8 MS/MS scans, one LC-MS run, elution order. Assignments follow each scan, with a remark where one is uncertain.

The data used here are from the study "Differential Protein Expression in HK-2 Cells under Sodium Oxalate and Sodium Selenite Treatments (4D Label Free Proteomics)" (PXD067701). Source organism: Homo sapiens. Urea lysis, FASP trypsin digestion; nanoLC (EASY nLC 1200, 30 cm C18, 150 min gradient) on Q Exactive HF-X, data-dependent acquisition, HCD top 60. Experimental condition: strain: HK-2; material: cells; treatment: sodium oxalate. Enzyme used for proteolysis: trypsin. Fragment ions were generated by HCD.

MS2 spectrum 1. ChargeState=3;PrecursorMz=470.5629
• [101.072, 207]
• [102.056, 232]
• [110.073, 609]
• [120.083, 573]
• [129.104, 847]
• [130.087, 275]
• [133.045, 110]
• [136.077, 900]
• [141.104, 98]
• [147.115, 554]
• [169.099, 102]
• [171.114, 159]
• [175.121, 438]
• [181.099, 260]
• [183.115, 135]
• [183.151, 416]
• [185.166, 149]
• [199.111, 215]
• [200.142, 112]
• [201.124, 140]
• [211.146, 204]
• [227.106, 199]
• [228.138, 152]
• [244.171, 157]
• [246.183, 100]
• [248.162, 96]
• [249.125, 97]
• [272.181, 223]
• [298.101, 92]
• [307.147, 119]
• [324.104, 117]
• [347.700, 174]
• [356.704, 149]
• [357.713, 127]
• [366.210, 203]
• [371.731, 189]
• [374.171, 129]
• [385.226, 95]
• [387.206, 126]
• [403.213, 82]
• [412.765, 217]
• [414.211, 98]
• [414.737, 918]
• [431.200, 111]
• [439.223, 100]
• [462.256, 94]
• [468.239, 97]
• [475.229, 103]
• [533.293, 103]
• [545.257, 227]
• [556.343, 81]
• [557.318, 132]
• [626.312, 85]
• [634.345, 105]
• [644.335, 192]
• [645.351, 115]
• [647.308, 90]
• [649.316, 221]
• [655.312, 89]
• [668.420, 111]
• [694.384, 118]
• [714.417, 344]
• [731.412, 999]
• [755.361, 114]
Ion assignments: 136.077 -> Imm-Y, 129.104 -> y1-H2O, 110.073 -> Imm-H, 120.083 -> Imm-F, 147.115 -> y1, 130.087 -> y1-NH3, 181.099 -> b2-H2O, 102.056 -> Imm-E, 545.257 -> y4, 199.111 -> b2, 101.072 -> Imm-Q, 644.335 -> y5, 171.114 -> a2, 755.361 -> y6-NH3, 133.045 -> Imm-C(cam), 475.229 -> b4, 248.162 -> y2, 385.226 -> y3, 626.312 -> y5-H2O
Rank 1: TPEFYQVC[+57.0215]HTK [0.99]
Monoisotopic mass: 1408.6445 Da
Error: +15.8 ppm
Intensity explained: 41%
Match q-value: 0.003

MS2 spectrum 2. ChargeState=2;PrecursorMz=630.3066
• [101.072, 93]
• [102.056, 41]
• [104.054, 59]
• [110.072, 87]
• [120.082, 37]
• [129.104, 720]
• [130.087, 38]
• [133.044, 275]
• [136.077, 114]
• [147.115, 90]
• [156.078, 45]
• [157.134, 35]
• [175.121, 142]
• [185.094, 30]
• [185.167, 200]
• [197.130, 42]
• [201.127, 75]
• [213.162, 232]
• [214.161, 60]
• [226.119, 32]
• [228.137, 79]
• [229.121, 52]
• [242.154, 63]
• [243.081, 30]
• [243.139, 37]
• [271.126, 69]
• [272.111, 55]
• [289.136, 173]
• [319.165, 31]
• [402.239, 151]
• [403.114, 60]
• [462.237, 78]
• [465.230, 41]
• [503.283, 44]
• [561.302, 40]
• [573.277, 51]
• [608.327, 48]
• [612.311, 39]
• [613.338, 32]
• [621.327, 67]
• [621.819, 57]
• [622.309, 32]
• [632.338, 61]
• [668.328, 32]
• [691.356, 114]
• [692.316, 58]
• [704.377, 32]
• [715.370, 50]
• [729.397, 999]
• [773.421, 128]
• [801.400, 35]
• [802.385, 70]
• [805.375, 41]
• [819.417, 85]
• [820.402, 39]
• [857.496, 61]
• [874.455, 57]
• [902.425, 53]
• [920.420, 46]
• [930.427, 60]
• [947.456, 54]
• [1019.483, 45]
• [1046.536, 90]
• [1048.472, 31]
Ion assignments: 729.397 -> y7, 133.044 -> Imm-C(cam), 175.121 -> y1, 462.237 -> y4, 857.496 -> y8, 632.338 -> y6, 403.114 -> b3, 102.056 -> Imm-E, 561.302 -> y5, 243.081 -> b2
Rank 1: C[+39.9949]VC[+57.0215]KPAVTGER [0.75]

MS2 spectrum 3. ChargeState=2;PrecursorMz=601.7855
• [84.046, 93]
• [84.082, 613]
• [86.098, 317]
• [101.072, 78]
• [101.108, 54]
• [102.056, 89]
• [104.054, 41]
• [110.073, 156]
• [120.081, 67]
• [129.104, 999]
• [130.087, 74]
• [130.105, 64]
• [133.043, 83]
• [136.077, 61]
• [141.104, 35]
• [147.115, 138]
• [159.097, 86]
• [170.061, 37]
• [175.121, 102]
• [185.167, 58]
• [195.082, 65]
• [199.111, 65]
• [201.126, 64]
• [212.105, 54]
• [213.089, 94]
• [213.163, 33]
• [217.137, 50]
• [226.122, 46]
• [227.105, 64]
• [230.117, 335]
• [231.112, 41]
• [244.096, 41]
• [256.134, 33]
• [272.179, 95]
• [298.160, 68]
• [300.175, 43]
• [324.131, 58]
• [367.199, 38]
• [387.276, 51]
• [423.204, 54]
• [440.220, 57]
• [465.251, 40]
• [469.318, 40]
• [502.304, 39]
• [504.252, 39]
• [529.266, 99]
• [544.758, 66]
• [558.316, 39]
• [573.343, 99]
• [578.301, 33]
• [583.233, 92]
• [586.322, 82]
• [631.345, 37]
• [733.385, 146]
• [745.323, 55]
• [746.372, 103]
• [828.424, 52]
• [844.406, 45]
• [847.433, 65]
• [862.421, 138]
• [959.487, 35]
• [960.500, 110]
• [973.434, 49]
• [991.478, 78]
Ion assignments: 86.098 -> Imm-L/I, 862.421 -> y7, 175.121 -> y1, 573.343 -> y5, 84.046 -> Imm-E-H2O, 102.056 -> Imm-E, 133.043 -> Imm-C(cam), 544.758 -> y9^2, 423.204 -> y7-NH3^2, 212.105 -> b2, 387.276 -> y3, 844.406 -> y7-H2O, 502.304 -> y4
Rank 1: NPEEC[+57.0215]ADVLR [0.98]
Monoisotopic mass: 1201.5397 Da
Error: +13.9 ppm
Intensity explained: 20%
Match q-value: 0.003

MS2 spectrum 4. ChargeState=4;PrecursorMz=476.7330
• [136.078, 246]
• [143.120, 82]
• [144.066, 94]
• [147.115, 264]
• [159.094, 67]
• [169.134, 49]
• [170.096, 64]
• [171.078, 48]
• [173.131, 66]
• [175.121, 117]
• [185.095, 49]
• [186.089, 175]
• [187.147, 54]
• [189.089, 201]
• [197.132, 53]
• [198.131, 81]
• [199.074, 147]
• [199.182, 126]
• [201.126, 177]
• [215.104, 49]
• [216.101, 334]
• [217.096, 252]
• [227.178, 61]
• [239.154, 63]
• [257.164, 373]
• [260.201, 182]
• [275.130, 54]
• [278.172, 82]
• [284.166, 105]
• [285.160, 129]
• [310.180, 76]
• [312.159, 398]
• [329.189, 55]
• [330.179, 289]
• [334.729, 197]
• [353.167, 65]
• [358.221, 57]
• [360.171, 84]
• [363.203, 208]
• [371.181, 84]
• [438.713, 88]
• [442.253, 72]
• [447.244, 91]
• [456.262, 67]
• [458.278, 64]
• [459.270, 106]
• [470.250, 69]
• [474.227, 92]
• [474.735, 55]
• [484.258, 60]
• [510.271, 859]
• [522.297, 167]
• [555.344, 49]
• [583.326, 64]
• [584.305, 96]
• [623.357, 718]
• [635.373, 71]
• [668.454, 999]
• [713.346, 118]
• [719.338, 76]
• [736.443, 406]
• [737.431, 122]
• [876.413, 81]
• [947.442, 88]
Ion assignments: 147.115 -> y1, 136.078 -> Imm-Y, 713.346 -> y5, 284.166 -> b3, 584.305 -> y4, 474.227 -> y7^2, 447.244 -> y3, 438.713 -> y6^2, 947.442 -> y7, 360.171 -> y8^3, 876.413 -> y6, 310.180 -> y2, 442.253 -> a4, 470.250 -> b4, 159.094 -> Imm-W, 583.326 -> b5, 197.132 -> b2, 169.134 -> a2
Rank 1: VPSWLENMAYEHHYK [0.99]
Monoisotopic mass: 1902.8723 Da
Error: +16.0 ppm
Intensity explained: 18%
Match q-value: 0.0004

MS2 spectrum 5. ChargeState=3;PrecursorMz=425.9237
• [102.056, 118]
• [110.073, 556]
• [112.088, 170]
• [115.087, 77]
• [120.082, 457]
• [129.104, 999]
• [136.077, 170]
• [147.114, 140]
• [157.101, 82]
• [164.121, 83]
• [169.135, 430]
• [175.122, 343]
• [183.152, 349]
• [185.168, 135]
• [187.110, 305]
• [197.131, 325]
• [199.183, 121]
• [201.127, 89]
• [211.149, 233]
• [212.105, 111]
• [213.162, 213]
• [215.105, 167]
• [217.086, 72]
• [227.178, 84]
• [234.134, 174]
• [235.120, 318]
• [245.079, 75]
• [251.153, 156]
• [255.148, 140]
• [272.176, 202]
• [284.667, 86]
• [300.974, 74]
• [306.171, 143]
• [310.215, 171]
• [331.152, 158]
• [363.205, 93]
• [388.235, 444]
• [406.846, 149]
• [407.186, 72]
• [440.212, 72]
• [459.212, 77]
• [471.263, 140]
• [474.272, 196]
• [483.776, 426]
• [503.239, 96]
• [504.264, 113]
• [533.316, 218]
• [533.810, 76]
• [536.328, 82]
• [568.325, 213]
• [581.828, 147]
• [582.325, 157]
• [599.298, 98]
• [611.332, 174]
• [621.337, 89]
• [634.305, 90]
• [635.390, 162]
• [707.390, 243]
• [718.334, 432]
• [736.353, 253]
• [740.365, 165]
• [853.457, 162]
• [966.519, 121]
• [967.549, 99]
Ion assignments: 110.073 -> Imm-H, 483.776 -> y8^2, 183.152 -> a2, 175.122 -> y1, 211.149 -> b2, 533.316 -> y9^2, 474.272 -> y4, 611.332 -> y5, 310.215 -> b3, 112.088 -> Imm-R-NH3, 740.365 -> y6, 853.457 -> y7, 582.325 -> y10^2 M+1, 581.828 -> y10^2, 306.171 -> y5^2, 966.519 -> y8, 102.056 -> Imm-E
Rank 1: IPVLLEHGLER [0.99]
Monoisotopic mass: 1274.7347 Da
Error: +11.4 ppm
Intensity explained: 31%
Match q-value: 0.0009

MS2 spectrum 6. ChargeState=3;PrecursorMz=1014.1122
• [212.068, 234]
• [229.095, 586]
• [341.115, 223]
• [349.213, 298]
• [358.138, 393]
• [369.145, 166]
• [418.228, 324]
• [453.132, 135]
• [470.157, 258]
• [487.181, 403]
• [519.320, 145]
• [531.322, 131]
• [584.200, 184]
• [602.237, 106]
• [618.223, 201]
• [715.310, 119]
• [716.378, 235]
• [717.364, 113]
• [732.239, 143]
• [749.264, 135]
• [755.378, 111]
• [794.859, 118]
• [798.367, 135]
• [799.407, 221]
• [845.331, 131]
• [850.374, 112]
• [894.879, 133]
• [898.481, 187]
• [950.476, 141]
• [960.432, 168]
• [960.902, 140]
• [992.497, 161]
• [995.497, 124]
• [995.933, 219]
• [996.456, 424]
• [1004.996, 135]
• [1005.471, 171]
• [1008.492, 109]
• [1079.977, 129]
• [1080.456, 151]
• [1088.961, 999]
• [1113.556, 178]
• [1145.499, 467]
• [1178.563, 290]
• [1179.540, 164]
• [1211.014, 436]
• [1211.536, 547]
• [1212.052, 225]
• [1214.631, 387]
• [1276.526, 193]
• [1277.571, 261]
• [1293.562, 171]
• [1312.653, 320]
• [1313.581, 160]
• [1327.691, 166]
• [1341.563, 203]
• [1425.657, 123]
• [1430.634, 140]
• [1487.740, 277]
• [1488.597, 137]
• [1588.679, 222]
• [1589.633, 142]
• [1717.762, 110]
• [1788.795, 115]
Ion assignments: 1088.961 -> y21^2, 229.095 -> b2, 1145.499 -> y22^2, 1211.014 -> y23^2, 487.181 -> b4, 358.138 -> b3, 349.213 -> y3, 1178.563 -> y11, 470.157 -> b4-NH3, 212.068 -> b2-NH3, 341.115 -> b3-NH3, 1588.679 -> y15, 995.933 -> y19^2, 618.223 -> b5, 1276.526 -> y24^2, 1293.562 -> y12, 960.432 -> y18^2, 992.497 -> y9, 1080.456 -> y21-NH3^2, 519.320 -> y5, 732.239 -> b6-NH3, 1430.634 -> y13, 749.264 -> b6, 845.331 -> b7-NH3, 1079.977 -> y21-H2O^2, 794.859 -> y15^2, 1788.795 -> y17, 850.374 -> y16-H2O^2, 1717.762 -> y16
Rank 1: NNEEMMIGEAMAETGHDGETENEGITTK picked at isotope +2 [0.99]
Monoisotopic mass: 3037.2587 Da
Intensity explained: 52%
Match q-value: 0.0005

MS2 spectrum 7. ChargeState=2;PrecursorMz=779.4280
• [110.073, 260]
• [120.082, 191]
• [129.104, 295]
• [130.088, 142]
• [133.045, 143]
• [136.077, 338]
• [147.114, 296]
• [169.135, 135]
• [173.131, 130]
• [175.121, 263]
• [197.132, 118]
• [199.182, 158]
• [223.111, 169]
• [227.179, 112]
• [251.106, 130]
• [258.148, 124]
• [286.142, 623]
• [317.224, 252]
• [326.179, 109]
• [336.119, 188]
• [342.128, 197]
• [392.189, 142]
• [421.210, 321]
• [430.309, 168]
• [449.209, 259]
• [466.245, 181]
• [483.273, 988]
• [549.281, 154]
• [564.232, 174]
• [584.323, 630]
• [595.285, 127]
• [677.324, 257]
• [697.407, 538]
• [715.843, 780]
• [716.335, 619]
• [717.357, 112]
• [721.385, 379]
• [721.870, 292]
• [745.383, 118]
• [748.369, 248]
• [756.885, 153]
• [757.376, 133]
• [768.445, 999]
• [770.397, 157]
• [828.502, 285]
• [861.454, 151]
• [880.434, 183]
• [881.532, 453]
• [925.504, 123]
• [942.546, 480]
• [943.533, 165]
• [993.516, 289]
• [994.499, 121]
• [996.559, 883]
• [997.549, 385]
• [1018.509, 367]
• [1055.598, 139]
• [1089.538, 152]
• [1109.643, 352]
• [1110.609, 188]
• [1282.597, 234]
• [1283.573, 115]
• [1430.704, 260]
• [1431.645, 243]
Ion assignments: 768.445 -> y7, 483.273 -> y4, 996.559 -> y9, 584.323 -> y5, 286.142 -> b3, 697.407 -> y6, 881.532 -> y8, 1109.643 -> y10, 136.077 -> Imm-Y, 421.210 -> a4, 175.121 -> y1, 449.209 -> b4, 677.324 -> b6, 466.245 -> y4-NH3, 392.189 -> int. DYL, 258.148 -> a3
Rank 1: IGDYLDIAITPPNR [0.99]
Monoisotopic mass: 1556.8199 Da
Error: +13.8 ppm
Intensity explained: 41%
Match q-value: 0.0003

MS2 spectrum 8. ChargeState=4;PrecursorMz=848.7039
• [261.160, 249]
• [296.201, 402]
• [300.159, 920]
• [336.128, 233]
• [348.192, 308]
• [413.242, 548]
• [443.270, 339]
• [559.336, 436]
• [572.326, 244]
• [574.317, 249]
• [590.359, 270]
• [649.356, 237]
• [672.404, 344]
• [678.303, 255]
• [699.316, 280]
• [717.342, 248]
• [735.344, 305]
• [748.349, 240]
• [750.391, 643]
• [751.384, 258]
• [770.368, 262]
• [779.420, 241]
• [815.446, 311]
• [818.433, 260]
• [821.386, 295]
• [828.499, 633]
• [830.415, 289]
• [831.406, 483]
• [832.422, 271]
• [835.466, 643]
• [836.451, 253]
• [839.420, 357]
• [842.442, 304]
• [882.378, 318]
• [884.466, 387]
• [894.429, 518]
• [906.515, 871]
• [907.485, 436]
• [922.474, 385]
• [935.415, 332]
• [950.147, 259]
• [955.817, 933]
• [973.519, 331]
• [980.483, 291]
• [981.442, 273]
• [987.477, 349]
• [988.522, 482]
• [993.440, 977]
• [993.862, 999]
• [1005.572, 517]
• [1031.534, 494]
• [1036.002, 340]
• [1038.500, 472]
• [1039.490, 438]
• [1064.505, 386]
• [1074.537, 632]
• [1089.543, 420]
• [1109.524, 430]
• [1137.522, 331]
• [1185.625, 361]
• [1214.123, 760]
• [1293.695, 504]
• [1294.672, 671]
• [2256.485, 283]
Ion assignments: 955.817 -> y26^3, 300.159 -> b3, 1294.672 -> b12-H2O, 750.391 -> y7, 413.242 -> b4, 1031.534 -> y19-NH3^2, 443.270 -> y4-H2O, 348.192 -> y3, 649.356 -> y6
Rank 1: GIEILTDMSRPVELSDRETLLNSATTSLNSK picked at isotope +1 [0.30]